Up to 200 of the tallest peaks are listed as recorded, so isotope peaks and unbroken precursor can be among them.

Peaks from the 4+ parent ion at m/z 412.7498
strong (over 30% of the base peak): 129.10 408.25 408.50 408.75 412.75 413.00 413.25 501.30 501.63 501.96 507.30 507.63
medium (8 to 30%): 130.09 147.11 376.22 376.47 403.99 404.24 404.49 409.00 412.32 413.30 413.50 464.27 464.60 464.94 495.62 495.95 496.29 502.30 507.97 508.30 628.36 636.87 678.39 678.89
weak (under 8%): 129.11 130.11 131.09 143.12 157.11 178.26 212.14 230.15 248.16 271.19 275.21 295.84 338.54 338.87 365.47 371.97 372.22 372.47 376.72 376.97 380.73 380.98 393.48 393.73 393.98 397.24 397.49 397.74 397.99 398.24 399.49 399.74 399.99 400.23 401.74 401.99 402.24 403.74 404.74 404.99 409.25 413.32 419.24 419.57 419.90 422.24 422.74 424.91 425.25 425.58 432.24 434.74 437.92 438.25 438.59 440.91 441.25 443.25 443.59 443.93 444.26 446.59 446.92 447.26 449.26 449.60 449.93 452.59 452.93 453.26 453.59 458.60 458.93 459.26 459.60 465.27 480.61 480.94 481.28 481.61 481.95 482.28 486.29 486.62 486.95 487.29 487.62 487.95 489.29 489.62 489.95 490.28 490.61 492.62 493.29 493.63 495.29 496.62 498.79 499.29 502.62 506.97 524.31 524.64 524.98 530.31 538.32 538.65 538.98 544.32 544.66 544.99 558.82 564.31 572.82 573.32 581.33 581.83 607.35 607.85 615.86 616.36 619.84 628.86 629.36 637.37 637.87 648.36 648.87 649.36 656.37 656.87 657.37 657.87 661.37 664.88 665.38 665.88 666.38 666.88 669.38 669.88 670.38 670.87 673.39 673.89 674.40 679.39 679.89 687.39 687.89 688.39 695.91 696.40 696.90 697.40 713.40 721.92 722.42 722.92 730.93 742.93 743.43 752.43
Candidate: RRWMVRKMKTKK, probability 90%
Modified residues: none | Theoretical neutral mass: 1646.9701 Da | Mass error: -0.0 ppm | Matched intensity: 63% | Backbone bonds with an ion: 7 of 11 | Protein match: U3 small nucleolar RNA-associated protein NOL7 (NOL7, Q9UMY1) | Residues: 246-257 | Taxon: Homo sapiens
Peak assignments: 129.10 y1-H2O, 130.09 y1-NH3, 130.11 y1-H2O isotope, 131.09 y1-NH3 isotope, 147.11 y1, 157.11 b2++, 212.14 internal KT-H2O, 230.15 internal KT, 275.21 y2, 295.84 b6+++, 338.54 b7+++, 338.87 b7+++ isotope, 408.25 precursor-H2O++++, 408.50 precursor-NH3++++, 408.75 precursor-NH3++++ isotope, 409.00 precursor-NH3++++ 2nd isotope, 409.25 precursor-NH3++++ 3rd isotope, 412.75 precursor++++, 413.00 precursor++++ isotope, 413.25 precursor++++ 2nd isotope, 413.50 precursor++++ 3rd isotope, 424.91 b9+++, 425.25 b9+++ isotope, 425.58 b9+++ 2nd isotope, 434.74 b6-NH3++, 443.25 b6++, 458.60 b10+++, 458.93 b10+++ isotope, 459.26 b10+++ 2nd isotope, 459.60 b10+++ 3rd isotope, 498.79 b7-NH3++, 499.29 b7-NH3++ isotope, 501.30 b11+++, 501.63 b11+++ isotope, 501.96 b11+++ 2nd isotope, 502.30 b11+++ 3rd isotope, 507.30 b7++, 564.31 b8-NH3++, 572.82 b8++, 573.32 b8++ isotope, 628.36 b9-NH3++, 628.86 b9-NH3++ isotope, 629.36 b9-NH3++ 2nd isotope, 636.87 b9++, 637.37 b9++ isotope, 637.87 b9++ 2nd isotope, 678.39 b10-H2O++, 678.89 b10-H2O++ isotope, 679.39 b10-H2O++ 2nd isotope, 679.89 b10-H2O++ 3rd isotope, 687.39 b10++, 687.89 b10++ isotope, 688.39 b10++ 2nd isotope, 742.93 b11-NH3++, 743.43 b11-NH3++ isotope

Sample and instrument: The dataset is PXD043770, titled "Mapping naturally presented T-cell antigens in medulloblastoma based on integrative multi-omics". Organism: Homo sapiens. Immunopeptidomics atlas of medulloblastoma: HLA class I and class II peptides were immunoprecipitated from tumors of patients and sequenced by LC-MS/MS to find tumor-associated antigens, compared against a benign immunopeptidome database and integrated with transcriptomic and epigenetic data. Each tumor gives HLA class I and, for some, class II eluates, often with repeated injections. Experimental condition: material: brain tumor tissue; clinical group: medulloblastoma; extract: HLA class II immunoprecipitation (Tü39 and L243). The peptides were analyzed without enzymatic digestion. Setup: Orbitrap Fusion Lumos, HCD.